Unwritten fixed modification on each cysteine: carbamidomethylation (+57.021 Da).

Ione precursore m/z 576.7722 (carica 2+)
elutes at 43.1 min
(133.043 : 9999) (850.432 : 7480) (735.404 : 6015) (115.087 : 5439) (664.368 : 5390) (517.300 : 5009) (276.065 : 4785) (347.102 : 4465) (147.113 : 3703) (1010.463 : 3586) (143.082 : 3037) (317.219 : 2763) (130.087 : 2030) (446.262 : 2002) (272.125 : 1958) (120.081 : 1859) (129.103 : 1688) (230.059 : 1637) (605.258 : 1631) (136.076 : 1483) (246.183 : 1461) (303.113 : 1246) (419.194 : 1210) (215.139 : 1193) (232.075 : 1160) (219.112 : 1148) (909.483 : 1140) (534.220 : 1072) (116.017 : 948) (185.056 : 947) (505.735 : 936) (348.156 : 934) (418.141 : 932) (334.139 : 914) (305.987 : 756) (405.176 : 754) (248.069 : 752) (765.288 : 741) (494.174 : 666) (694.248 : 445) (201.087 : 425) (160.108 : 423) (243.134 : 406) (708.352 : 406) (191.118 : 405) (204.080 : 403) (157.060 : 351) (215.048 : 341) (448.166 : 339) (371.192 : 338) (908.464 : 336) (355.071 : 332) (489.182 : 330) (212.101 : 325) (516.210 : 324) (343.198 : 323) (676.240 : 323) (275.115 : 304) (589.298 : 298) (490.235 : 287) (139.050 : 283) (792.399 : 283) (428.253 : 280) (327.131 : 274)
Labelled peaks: 147.113 -> y_1 +K, 246.183 -> y_2 +V, 317.219 -> y_3 +A, 446.262 -> y_4 +E, 517.300 -> y_5 +A, 664.368 -> y_6 +F, 735.404 -> y_7 +A, 850.432 -> y_8 +D, 1010.463 -> y_9 +C, 505.735 -> y_9²⁺, 143.082 -> b_2 +AA, 303.113 -> b_3 +C, 418.141 -> b_4 +D, 489.182 -> b_5 +A, 129.103 -> y_1-H2O, 130.087 -> y_1-NH3, 428.253 -> y_4-H2O, 115.087 -> a_2, 275.115 -> a_3, 191.118 -> AF-CO internal, 201.087 -> AE internal, 204.080 -> AC-CO internal, 219.112 -> AF internal, 232.075 -> AC internal, 248.069 -> CD-CO internal, 272.125 -> AEA internal, 276.065 -> CD internal, 334.139 -> DAF internal, 347.102 -> ACD internal, 348.156 -> FAE internal, 371.192 -> AEAV internal, 405.176 -> DAFA internal, 419.194 -> AFAE internal, 494.174 -> CDAF internal, 120.081 -> immonium F, 133.043 -> immonium C(cam)
Candidate: AACDAFAEAVK [almost certain]
Modifications: only the fixed ones
Molecular formula: C49H77N13O17S
Mass error: +1.5 ppm
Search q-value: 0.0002
From protein: Ethanolamine carboxysome structural protein (eutL, Q187M5)
Protein positions: 198-208
Species: Clostridioides difficile
Residues the ladder does not order: none

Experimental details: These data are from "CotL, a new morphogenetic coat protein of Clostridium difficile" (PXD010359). Source species: Clostridioides difficile 630. Digestion: trypsin. Mass spectrometer Q Exactive HF, fragmentation HCD.